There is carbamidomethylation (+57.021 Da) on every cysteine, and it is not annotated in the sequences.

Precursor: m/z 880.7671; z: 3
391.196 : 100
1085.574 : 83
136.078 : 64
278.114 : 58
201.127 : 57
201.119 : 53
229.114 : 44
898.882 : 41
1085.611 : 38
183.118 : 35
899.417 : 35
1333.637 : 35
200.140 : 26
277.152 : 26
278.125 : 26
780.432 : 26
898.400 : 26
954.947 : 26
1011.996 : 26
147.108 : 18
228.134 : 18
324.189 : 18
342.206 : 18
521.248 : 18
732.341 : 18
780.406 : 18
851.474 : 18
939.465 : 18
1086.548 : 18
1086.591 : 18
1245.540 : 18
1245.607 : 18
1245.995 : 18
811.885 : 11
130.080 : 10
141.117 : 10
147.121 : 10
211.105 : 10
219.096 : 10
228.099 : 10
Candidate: EVLYNIISGTSMSCPHASGAAAYIK
Confidence in the match: 0.90
Formula: C115H182N30O37S2 | Theoretical neutral mass: 2639.2724 Da | Mass error: +2.7 ppm | Share of listed intensity explained: 51% | Bond coverage: 10 of 24 | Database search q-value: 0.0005 | Neutral mass: 2639.279 Da | Stretches of unproven order: E1-V2, Y4-I6, S8-S11, M12-S13, P15-H16, S18-I24
Peaks accounted for:
- y1 +K, 147.11
- y8, 780.43
- y9 +A, 851.47
- y11 +PH, 1085.57
- y12 +C, 1245.61
- y14(2+) +MS, 732.34
- y18(2+), 898.40
- y19(2+) +I, 954.95
- b2 +EV, 229.11
- b3 +L, 342.21
- b2-H2O, 211.11
- b3-H2O, 324.19
- a2, 201.13
- int LYN, 391.20
- int PHASGA, 521.25
- Imm-Y, 136.08
- y11 13C, 1086.59

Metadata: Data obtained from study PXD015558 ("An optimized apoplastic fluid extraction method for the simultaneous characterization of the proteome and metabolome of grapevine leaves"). Taxonomy: Vitis vinifera. Digestion: trypsin. Run on TripleTOF 6600.